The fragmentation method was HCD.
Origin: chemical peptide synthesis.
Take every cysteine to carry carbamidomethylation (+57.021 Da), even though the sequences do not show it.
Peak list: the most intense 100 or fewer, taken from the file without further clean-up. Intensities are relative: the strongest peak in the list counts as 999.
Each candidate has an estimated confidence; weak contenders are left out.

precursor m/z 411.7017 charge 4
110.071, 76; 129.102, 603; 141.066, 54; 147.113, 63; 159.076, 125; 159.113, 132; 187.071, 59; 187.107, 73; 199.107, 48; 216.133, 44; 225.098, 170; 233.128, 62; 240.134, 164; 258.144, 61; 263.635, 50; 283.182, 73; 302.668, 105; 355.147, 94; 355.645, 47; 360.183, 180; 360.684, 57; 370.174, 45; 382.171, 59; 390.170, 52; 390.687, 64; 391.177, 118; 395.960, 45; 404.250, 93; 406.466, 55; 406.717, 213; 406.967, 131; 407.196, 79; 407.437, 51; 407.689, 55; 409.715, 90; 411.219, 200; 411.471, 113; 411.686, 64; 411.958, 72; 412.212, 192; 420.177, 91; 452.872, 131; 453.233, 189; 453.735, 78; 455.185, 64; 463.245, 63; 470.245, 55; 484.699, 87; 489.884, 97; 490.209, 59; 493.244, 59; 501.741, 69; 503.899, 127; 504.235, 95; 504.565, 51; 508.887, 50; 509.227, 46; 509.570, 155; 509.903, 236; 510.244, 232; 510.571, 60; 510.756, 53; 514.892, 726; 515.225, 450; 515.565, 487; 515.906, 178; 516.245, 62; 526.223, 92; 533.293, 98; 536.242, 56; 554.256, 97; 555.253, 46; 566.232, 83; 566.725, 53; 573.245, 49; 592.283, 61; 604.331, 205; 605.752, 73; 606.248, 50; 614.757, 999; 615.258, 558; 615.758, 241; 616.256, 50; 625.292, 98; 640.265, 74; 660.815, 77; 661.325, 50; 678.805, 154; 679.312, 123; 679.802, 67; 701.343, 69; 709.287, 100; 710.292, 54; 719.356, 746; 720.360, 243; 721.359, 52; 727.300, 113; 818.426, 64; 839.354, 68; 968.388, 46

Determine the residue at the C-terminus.
K (lysine).

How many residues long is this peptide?
Peptide length = 15 residues.

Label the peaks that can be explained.
y1 +K: 147.113
y3 +KE: 404.250
y4 +E: 533.293
y5 +A: 604.331
y5^2: 302.668
y6 +D: 719.356
y6^2: 360.183
y7 +V: 818.426
y7^2: 409.715
y8^2 +S: 453.233
y11^3 +EAN: 407.196
y12^2 +T: 660.815
b2 +VS: 187.107
b5 +HTE: 554.256
b6 +A: 625.292
b7^2 +N: 370.174
y1-18: 129.102
y2-18: 258.144
y6-18: 701.343
y9-17^2: 501.741
b5-18: 536.242
a2: 159.113
int(SHTE): 455.185
imm. H: 110.071
y6^2+i: 360.684
y8^2+i: 453.735
y6+i: 720.360
y6+2i: 721.359

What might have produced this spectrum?
VSHTEANSVDAEKEK
How sure: 0.99

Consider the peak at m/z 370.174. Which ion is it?
Peak at m/z 370.174, assigned b7^2: the first 7 residues (VSHTEAN), charge 2+.

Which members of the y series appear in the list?
y1, y3, y4, y5, y6, y7, y8, y11 and y12.

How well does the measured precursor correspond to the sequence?
Error -1.3 ppm vs. calculated m/z 411.7022.